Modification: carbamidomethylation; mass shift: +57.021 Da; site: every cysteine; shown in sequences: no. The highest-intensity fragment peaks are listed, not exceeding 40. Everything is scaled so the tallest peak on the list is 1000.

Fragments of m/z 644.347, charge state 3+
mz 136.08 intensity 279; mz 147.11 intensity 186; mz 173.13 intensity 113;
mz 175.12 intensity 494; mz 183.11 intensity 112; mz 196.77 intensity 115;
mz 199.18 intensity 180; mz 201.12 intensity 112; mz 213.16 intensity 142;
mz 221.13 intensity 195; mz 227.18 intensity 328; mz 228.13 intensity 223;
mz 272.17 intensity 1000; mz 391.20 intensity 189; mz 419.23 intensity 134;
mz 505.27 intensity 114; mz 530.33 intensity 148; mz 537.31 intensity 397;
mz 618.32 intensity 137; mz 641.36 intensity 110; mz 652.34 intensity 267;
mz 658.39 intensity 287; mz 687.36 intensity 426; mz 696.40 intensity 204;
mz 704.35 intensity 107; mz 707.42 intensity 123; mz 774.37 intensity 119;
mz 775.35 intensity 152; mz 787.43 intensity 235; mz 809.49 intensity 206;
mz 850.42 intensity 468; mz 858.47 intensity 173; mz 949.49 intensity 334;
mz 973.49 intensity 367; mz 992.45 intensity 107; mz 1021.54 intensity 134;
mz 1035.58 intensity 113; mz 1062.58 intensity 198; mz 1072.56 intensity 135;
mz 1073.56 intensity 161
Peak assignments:
mz,ion
175.12,y1
973.49,y8
658.39,y5
136.08,imm. Y
787.43,y6
228.13,b2
391.20,b3
858.47,y7
1073.56,b9
530.33,y4
618.32,b5
1072.56,y9
641.36,y5-NH3
Ranking:
1) INYVQLQVDAEQELIR (0.99)
Calculated mass: 1930.0160 Da | Matched intensity: 33% | Backbone bonds with an ion: 10 of 15 | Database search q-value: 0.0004 | Protein: Twinfilin-1 (twf1a, A0A8C4GWN9) | Order taken from the database: I1-N2, V4-Q5, L6-Q7, E13-I15

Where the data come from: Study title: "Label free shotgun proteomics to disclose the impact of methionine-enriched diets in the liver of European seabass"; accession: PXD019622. Derived from Dicentrarchus labrax. Recorded for this sample: material: liver; time: 85 days of feeding. Enzyme: trypsin. The mass spectrometer used for acquisition was Q Exactive.